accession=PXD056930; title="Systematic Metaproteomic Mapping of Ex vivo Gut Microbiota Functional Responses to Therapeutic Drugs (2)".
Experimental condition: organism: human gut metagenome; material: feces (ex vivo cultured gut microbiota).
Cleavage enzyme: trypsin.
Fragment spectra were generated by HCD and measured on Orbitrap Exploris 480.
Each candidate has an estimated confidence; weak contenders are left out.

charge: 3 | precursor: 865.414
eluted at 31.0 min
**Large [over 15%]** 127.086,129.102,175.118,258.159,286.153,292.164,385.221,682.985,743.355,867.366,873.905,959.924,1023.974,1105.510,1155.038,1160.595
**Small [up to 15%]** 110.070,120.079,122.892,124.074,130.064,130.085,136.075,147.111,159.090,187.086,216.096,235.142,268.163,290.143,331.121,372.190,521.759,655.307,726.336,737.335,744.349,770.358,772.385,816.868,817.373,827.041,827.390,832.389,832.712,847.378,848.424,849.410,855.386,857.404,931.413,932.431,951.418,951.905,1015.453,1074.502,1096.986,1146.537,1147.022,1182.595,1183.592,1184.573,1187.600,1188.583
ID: VWVYKGDNFGQEEAVEAPREDR (confident, 99%)
Modified residues: none; Monoisotopic mass: 2593.2197 Da; Bonds covered: 13 of 21; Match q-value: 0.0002; Neutral mass: 2593.220 Da; Order taken from the database: G10-E13, A14-E16, A17-E20
Fragment matches:
ion	m/z
imm F	120.079
imm Y	136.075
imm W	159.090
y1	175.118
a2	258.159
b2	286.153
y2	290.143
YK internal	292.164
y6^2	372.190
b3	385.221
y9^2	521.759
y5-NH3	655.307
y19^3	737.335
y13^2	743.355
y20^3	770.358
y14^2	816.868
y14^2 isotope	817.373
y21^3	832.389
b7	848.424
y7-NH3	855.386
y15^2	873.905
y16^2	931.413
y17-NH3^2	951.418
y17^2	959.924
y18-NH3^2	1015.453
y18^2	1023.974
y19-NH3^2	1096.986
y19^2	1105.510
y20-NH3^2	1146.537
y20^2	1155.038